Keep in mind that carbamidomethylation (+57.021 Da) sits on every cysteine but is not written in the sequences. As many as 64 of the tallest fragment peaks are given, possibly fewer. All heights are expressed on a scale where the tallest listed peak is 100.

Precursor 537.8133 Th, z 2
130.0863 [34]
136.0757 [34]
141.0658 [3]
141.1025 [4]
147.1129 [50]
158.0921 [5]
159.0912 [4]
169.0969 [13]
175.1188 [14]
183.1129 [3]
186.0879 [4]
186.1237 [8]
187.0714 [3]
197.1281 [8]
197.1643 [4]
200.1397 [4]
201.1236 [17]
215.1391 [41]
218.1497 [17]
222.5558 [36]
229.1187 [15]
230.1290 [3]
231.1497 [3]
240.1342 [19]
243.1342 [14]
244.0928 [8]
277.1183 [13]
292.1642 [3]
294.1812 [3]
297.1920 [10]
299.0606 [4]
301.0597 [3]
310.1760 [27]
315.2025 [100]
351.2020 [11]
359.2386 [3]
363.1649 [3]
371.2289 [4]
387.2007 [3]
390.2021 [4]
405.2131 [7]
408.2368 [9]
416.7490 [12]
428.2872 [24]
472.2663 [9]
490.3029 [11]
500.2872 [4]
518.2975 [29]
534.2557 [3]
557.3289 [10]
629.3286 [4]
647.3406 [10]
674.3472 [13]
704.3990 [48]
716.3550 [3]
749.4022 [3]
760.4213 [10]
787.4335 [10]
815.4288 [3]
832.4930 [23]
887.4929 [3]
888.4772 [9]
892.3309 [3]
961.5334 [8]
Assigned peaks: 147.11 -> y1 +K, 218.15 -> y2 +A, 315.20 -> y3 +P, 428.29 -> y4 +I, 557.33 -> y5 +E, 704.40 -> y6 +F, 832.49 -> y7 +K, 416.75 -> y7++, 961.53 -> y8 +E, 243.13 -> b2 +LE, 371.23 -> b3 +K, 518.30 -> b4 +F, 647.34 -> b5 +E, 760.42 -> b6 +I, 130.09 -> y1-NH3, 200.14 -> y2-H2O, 201.12 -> y2-NH3, 297.19 -> y3-H2O, 408.24 -> y7-NH3++, 472.27 -> y8-H2O++, 500.29 -> b4-H2O, 629.33 -> b5-H2O, 215.14 -> a2, 490.30 -> a4, 141.10 -> internal-PA-CO, 169.10 -> internal-PA, 277.12 -> internal-FE, 387.20 -> internal-EKF-H2O, 390.20 -> internal-FEI, 405.21 -> internal-EKF, 534.26 -> internal-EKFE
Candidates, best first:
1. LEKFEIPAK | 0.99
Formula: C51H83N11O14
Calculated monoisotopic mass: 1073.6121 Da
Precursor error: -0.0 ppm
Intensity explained: 67%
Bond coverage: 8 of 8
Measured neutral mass: 1073.612 Da
Residues the ladder does not order: none

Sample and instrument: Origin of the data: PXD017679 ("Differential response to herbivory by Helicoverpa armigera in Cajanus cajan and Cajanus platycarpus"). Material from Cajanus cajan was analysed. Experimental condition: material: leaf. Digested with trypsin. The instrument used was Q Exactive HF.